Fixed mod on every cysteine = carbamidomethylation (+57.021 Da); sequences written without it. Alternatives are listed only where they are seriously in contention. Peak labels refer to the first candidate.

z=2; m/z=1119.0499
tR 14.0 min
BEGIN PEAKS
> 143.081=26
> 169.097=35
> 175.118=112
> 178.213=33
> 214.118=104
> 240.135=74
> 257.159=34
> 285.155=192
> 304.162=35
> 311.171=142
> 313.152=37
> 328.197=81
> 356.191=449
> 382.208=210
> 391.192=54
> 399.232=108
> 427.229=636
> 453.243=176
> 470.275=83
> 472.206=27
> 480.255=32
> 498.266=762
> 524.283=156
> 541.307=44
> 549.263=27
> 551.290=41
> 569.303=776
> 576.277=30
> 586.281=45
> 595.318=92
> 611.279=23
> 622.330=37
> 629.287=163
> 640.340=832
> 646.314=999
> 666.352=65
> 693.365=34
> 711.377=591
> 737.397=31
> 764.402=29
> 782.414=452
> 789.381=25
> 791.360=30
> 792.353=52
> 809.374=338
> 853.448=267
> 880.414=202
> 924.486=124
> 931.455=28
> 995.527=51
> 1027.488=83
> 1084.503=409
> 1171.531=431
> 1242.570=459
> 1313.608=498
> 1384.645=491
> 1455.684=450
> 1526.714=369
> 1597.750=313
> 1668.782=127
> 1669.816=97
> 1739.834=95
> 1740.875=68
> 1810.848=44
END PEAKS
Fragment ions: 143.081 is b2, 175.118 is y1, 214.118 is b3, 257.159 is a4, 285.155 is b4, 304.162 is y2, 328.197 is a5, 356.191 is b5, 391.192 is y3, 399.232 is a6, 427.229 is b6, 472.206 is int. PGTSE, 480.255 is b7-H2O, 498.266 is b7, 541.307 is a8, 549.263 is y5, 551.290 is b8-H2O, 569.303 is b8, 622.330 is b9-H2O, 629.287 is y6-NH3, 640.340 is b9, 646.314 is y6, 693.365 is b10-H2O, 711.377 is b10, 764.402 is b11-H2O, 782.414 is b11, 791.360 is y7-H2O, 792.353 is y7-NH3, 809.374 is y7, 853.448 is b12, 880.414 is y8, 924.486 is b13, 995.527 is b14, 1027.488 is y9, 1084.503 is y10, 1171.531 is y11, 1242.570 is y12, 1313.608 is y13, 1384.645 is y14, 1455.684 is y15, 1526.714 is y16, 1597.750 is y17, 1668.782 is y18, 1739.834 is y19
Best candidate: AAAAAAAAAAAAAAASGFAYPGTSER
Chance of being right: 99%
Mods: none | Share of listed intensity explained: 88% | Cleavages seen: 23 of 25 | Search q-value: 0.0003

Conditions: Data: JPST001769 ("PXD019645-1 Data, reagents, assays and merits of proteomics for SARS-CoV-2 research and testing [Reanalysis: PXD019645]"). enzyme=trypsin. Instrument for these spectra: Orbitrap Fusion Lumos.